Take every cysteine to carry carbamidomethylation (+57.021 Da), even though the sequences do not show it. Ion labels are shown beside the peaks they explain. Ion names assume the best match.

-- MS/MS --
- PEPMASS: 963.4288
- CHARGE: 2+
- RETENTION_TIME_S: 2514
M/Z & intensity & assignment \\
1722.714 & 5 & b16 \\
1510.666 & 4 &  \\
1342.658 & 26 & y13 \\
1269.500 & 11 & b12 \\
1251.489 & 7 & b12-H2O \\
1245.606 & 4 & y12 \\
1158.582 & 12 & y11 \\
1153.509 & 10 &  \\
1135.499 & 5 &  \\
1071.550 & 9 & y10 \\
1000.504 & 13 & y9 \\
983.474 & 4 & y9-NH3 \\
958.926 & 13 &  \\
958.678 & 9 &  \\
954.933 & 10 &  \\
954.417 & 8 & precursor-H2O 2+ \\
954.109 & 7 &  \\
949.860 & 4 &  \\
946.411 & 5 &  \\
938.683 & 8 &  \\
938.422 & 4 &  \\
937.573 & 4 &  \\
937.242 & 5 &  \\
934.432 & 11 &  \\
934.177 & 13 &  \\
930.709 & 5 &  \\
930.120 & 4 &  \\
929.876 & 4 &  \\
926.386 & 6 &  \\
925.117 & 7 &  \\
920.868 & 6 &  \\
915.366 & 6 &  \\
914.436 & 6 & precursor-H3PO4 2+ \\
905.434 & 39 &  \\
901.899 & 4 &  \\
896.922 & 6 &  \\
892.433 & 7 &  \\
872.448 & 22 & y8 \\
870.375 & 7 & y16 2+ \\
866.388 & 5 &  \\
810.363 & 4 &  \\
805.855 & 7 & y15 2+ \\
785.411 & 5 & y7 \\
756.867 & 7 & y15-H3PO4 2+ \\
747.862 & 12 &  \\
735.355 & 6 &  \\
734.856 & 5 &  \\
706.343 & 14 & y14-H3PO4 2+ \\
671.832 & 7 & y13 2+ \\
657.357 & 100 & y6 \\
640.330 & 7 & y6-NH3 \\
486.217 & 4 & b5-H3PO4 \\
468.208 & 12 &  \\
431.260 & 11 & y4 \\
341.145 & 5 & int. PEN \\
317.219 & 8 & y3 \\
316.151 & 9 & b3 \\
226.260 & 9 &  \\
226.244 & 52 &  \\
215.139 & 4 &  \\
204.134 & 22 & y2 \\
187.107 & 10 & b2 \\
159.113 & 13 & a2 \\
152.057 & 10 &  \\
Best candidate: SVETS(ph)PSSAQSQPENLGK
Chance of being right: 98%
PTMs: phosphorylation on S5; Theoretical neutral mass: 1924.8415 Da; Precursor mass error: +0.8 ppm; Share of listed intensity explained: 53%; Bond coverage: 13 of 17; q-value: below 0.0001; Residues the ladder does not order: S1-V2, T4-S5, P13-E14, G17-K18

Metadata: Sample source (organism): Arabidopsis thaliana. Sample details: strain: Col-0; genotype: wild type; material: root; treatment: abscisic acid (ABA); dose: 50 µM; time: 0 min; extract: phosphopeptide enrichment (HAMMOC). The digest was prepared with trypsin. Instrument: Q Exactive, HCD.